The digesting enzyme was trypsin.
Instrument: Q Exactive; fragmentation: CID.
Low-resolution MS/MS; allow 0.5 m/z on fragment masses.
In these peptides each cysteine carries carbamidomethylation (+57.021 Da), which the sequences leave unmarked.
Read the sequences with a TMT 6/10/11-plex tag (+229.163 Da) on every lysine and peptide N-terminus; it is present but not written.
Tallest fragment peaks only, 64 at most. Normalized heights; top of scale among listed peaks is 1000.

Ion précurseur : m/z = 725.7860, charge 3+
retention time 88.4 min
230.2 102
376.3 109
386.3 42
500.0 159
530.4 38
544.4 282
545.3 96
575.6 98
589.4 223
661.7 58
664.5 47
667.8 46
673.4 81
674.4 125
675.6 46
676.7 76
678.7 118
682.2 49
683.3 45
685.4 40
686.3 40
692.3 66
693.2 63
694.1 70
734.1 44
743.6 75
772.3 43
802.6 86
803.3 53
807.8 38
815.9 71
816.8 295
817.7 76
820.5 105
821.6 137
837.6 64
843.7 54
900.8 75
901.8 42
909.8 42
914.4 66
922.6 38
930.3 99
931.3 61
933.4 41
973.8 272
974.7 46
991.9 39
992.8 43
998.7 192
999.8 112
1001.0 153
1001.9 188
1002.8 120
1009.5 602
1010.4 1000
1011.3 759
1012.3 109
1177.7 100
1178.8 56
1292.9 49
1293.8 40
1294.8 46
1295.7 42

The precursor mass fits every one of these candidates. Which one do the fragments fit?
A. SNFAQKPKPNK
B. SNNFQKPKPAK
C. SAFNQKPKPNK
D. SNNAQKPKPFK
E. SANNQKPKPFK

Choice B (SNNFQKPKPAK). The b and y ions that match come to 4 for A, 14 for B, 5 for C, 5 for D and 4 for E.

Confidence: near certain
Explained peaks:
- b8(2+), 816.8
- y3, 544.4
- b6(2+), 589.4
- y5, 998.7
- y5(2+), 500.0
- b4-H2O, 674.4
- y6(2+), 678.7
- y5 isotope, 999.8
- y1, 376.3
- b5, 820.5
- b6, 1177.7
- y10(2+), 930.3
- b10(2+), 900.8
- b4, 692.3
- b6 isotope, 1178.8
- b4-H2O isotope, 675.6